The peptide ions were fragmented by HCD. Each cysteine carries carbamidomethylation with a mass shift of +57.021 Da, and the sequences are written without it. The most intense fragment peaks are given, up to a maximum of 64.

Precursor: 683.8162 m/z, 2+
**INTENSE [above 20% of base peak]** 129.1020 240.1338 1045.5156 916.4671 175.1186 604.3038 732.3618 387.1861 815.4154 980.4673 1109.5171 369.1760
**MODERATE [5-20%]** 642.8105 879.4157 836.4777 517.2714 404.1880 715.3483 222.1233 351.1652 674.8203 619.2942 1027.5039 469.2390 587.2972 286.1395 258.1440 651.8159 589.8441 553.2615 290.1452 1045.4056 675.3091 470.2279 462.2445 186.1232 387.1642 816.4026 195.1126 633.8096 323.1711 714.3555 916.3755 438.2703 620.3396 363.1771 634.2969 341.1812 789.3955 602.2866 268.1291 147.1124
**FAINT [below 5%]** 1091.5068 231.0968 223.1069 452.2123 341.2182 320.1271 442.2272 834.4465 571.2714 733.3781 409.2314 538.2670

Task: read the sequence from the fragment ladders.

Precursor neutral mass is 1365.618 Da (m/z 683.8162, charge state 2+).

The y-ion series, read from the C-terminus, with a start of 19.018 (water plus a proton):
y1 175.1186: +156.1008 = R
y2 290.1452: +115.0266 = D
y3 404.1880: +114.0428 = N
y4 517.2714: +113.0834 = L/I
y5 604.3038: +87.0324 = S
y6 732.3618: +128.0580 = Q
Beyond the last y ion, up to the whole peptide (MH+): 634.26 = an unassigned stretch

b series | from N-terminus | start H+ (1.007):
b2 258.1440: +257.1367 = a gap consistent with E + K, or R + T
b3 387.1861: +129.0421 = E

b 387.1861 plus y 732.3618 differs from the neutral mass plus two protons by 248.08 = a gap consistent with M(+15.99) + T

These steps get as far as (257.1367 Da)E(248.08 Da)QSLNDR, leaving the gaps open. L = Leu or Ile.

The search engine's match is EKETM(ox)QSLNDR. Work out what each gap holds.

The gap of 257.1367 is EK, calculated 257.138.
The gap of 248.08 is TM(ox), calculated 248.083.
Peptide mass: 1365.619 Da (calculated).

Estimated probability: 99%
Assignments:
* 240.1338 = b2-H2O
* 175.1186 = y1
* 604.3038 = y5
* 732.3618 = y6
* 387.1861 = b3
* 369.1760 = b3-H2O
* 517.2714 = y4
* 404.1880 = y3
* 619.2942 = y10²⁺
* 587.2972 = y10-CH4SO²⁺
* 258.1440 = b2
* 651.8159 = prec-CH4SO²⁺
* 290.1452 = y2
* 470.2279 = b4-H2O
* 387.1642 = y3-NH3
* 714.3555 = y6-H2O
* 571.2714 = b5-CH4SO